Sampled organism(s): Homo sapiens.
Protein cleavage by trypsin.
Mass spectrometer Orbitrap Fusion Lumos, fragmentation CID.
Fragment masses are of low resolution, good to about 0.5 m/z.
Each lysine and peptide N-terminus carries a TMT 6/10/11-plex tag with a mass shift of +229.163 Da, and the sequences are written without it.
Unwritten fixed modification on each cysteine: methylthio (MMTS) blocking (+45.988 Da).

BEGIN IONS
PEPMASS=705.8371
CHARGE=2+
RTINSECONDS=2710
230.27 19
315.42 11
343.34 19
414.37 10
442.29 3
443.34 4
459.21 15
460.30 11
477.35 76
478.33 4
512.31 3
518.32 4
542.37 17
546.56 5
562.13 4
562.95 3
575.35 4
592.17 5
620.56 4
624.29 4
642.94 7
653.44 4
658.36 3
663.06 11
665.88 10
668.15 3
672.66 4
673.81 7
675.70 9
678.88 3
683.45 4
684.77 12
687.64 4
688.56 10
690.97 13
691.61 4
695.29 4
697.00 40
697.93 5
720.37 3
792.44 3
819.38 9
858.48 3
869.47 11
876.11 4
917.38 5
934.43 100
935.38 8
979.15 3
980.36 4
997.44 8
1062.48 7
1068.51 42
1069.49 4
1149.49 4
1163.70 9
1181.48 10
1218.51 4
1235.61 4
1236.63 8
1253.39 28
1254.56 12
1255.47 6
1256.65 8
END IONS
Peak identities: 477.35: y4; 720.37: y6; 869.47: y7; 997.44: y8; 1068.51: y9; 343.34: b1; 414.37: b2; 542.37: b3; 819.38: b5; 934.43: b6; 1062.48: b7; 1149.49: b8; 1236.63: b9; 459.21: y4-H2O; 575.35: y5-NH3; 980.36: y8-NH3; 917.38: b6-NH3; 1218.51: b9-H2O; 315.42: a1; 697.00: prec-H2O^2; 478.33: y4 iso1; 935.38: b6 iso1; 1069.49: y9 iso1
Ranking:
  LAQCQDQSSR (99%)
Modifications: only the fixed ones; Elemental formula: C52[13C]4H96N17[15N]O20S2; Calculated mass: 1409.6594 Da; Intensity explained: 60%; Backbone bonds with an ion: 9 of 9; Protein: Olfactomedin-like protein 3 (OLFML3, Q9NRN5); Protein positions: 41-50; Species: Homo sapiens; Order not shown by the fragments: none